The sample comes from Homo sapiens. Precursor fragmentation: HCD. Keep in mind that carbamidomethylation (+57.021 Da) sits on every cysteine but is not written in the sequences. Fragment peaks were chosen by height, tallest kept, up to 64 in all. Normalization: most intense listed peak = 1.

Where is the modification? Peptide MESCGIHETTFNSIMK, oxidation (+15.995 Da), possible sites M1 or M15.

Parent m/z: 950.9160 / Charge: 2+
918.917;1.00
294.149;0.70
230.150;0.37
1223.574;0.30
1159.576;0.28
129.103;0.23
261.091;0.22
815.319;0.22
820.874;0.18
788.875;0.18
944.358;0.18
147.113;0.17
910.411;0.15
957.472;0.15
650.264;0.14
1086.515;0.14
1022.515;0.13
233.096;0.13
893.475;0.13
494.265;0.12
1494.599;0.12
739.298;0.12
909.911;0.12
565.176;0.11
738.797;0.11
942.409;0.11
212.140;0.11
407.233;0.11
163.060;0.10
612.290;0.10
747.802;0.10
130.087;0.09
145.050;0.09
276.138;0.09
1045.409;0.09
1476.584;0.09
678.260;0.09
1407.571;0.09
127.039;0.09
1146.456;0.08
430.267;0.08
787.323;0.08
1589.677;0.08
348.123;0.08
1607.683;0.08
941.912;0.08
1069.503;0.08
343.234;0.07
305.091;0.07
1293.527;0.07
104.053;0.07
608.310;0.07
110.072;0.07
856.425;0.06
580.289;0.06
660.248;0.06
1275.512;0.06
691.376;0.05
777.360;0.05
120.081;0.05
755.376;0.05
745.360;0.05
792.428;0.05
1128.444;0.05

site: M15 | peptide: MESCGIHETTFNSIM(+15.99)K. The signal assigned to b2 at 261.091, y2 at 294.149 and y10 at 1223.574 is compatible with M15 and not with M1.

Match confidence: near certain, 99%
Peak annotations: 147.113 -> y1 | 294.149 -> y2 | 407.233 -> y3 | 494.265 -> y4 | 608.310 -> y5 | 755.376 -> y6 | 856.425 -> y7 | 957.472 -> y8 | 1086.515 -> y9 | 1223.574 -> y10 | 612.290 -> y10(2+) | 777.360 -> y13(2+) | 820.874 -> y14(2+) | 261.091 -> b2 | 348.123 -> b3 | 565.176 -> b5 | 678.260 -> b6 | 815.319 -> b7 | 944.358 -> b8 | 1045.409 -> b9 | 1146.456 -> b10 | 1293.527 -> b11 | 1407.571 -> b12 | 1494.599 -> b13 | 747.802 -> b13(2+) | 1607.683 -> b14 | 129.103 -> y1-H2O | 130.087 -> y1-NH3 | 230.150 -> y2-CH4SO | 276.138 -> y2-H2O | 343.234 -> y3-CH4SO | 430.267 -> y4-CH4SO | 691.376 -> y6-CH4SO | 792.428 -> y7-CH4SO | 893.475 -> y8-CH4SO | 1022.515 -> y9-CH4SO | 1159.576 -> y10-CH4SO | 580.289 -> y10-CH4SO(2+) | 745.360 -> y13-CH4SO(2+) | 788.875 -> y14-CH4SO(2+) | 660.248 -> b6-H2O | 1128.444 -> b10-H2O | 1275.512 -> b11-H2O | 1476.584 -> b13-H2O | 738.797 -> b13-H2O(2+) | 1589.677 -> b14-H2O | 233.096 -> a2 | 650.264 -> a6 | 787.323 -> a7 | 918.917 -> precursor-CH4SO(2+) | 941.912 -> precursor-H2O(2+) | 942.409 -> precursor-NH3(2+) | 305.091 -> int. SCG | 104.053 -> imm(M) | 110.072 -> imm(H) | 120.081 -> imm(F) | 739.298 -> b13-H2O(2+) 13C